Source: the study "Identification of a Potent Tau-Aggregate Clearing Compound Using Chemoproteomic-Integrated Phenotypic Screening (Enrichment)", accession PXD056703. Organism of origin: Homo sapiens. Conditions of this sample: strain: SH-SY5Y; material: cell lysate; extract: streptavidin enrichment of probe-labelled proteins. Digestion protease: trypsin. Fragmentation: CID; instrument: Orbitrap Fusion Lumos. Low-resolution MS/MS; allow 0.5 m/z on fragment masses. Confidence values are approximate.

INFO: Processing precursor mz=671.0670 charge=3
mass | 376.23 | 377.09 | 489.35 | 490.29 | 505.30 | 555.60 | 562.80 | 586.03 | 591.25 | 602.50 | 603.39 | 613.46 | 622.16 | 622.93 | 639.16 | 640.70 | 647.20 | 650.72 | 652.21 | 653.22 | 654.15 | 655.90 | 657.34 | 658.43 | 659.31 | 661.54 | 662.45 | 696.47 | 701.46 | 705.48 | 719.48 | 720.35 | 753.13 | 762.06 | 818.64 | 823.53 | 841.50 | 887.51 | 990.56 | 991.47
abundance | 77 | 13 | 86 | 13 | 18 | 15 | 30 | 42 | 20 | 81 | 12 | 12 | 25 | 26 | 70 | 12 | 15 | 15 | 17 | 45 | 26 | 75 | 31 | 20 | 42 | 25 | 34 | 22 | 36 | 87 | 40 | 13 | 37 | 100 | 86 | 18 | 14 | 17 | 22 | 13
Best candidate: EVAK[TMT6plex]PSPGEGEVLLK[TMT6plex] (0.99)
PTMs: a TMT 6/10/11-plex tag on K4 and a TMT 6/10/11-plex tag on K15
Theoretical neutral mass: 2010.1767 Da
Precursor mass error: +1.2 ppm
Intensity explained: 61%
Species: Homo sapiens
Measured neutral mass: 2010.179 Da
Residues whose order the peaks leave open: E1-K4, P5-S6, P7-E9
Explained peaks:
- 376.23: y1
- 377.09: y1 13C
- 489.35: y2
- 490.29: y2 13C
- 562.80: b9++
- 586.03: y9++
- 591.25: b10++
- 602.50: y3
- 603.39: y3 13C
- 655.90: b11++
- 657.34: b4
- 696.47: b12-H2O++
- 701.46: y4
- 705.48: b12++
- 762.06: b13++
- 818.64: b14++
- 823.53: b6-H2O
- 841.50: b6
- 887.51: y6